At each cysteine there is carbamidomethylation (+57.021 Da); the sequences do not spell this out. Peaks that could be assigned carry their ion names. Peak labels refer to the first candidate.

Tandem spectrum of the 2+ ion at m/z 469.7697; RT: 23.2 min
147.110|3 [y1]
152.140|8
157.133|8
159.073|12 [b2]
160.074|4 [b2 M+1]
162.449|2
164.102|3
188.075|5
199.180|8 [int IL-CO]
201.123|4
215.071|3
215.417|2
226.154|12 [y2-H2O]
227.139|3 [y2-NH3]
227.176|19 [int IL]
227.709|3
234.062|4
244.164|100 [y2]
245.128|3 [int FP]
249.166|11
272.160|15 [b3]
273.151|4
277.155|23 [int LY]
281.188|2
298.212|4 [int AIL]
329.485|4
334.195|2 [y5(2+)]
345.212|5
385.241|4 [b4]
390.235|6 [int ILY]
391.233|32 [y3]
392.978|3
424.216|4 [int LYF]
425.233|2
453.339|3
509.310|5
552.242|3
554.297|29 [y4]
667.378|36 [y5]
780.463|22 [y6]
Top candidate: SAILYFPK [confident, 99%]
Mods: none; Formula: C47H71N9O11; Error: -2.6 ppm; Share of listed intensity explained: 81%; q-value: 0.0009; Measured neutral mass: 937.525 Da

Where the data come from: Conditions of this sample: treatment: no microcystin-LR. The proteins were cleaved with trypsin.